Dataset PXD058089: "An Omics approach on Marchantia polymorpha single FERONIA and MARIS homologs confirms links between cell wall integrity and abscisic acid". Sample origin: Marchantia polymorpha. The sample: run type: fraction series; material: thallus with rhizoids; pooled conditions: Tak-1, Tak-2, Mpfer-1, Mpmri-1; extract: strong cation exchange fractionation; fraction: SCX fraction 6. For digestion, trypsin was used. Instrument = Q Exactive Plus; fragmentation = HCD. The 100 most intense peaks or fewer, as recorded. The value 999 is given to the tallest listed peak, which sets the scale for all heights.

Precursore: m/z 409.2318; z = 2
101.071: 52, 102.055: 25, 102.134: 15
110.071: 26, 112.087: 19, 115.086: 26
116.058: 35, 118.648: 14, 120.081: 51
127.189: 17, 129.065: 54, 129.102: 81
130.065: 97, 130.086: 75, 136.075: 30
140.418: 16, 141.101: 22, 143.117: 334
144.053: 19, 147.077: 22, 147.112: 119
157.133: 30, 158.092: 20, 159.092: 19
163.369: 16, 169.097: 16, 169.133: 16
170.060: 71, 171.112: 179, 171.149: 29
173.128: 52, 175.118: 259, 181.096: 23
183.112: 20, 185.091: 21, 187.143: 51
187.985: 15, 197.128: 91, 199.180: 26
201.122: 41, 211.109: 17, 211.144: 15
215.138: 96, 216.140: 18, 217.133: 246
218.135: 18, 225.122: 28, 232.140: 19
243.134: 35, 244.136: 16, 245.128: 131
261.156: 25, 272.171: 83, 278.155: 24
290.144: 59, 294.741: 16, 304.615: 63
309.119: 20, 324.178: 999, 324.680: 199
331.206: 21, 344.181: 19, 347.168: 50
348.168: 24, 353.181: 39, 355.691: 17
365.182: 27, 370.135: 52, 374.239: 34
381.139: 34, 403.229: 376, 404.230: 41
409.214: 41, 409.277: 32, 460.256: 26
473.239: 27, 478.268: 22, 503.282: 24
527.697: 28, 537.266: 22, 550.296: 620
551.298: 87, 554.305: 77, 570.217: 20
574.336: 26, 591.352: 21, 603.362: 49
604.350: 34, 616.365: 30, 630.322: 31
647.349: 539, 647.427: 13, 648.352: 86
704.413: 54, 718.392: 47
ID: VAPFIDR 99%
Modified residues: none | Molecular formula: C38H60N10O10 | Calculated mass: 816.4494 Da | Share of listed intensity explained: 63% | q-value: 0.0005 | Residues whose order the peaks leave open: none
Peaks accounted for:
ion	m/z
y1	175.118
y2	290.144
y3	403.229
y4	550.296
y5	647.349
y5^2	324.178
y6	718.392
b2	171.112
y1-17	158.092
y5-17	630.322
a2	143.117
internal-AP-28	141.101
internal-AP	169.097
internal-PF-28	217.133
internal-PF	245.128
internal-PFID	473.239
Imm-R-17	112.087
Imm-F	120.081
internal-PF-28 isotope	218.135
y5^2 isotope	324.680
y3 isotope	404.230
y4 isotope	551.298
y5 isotope	648.352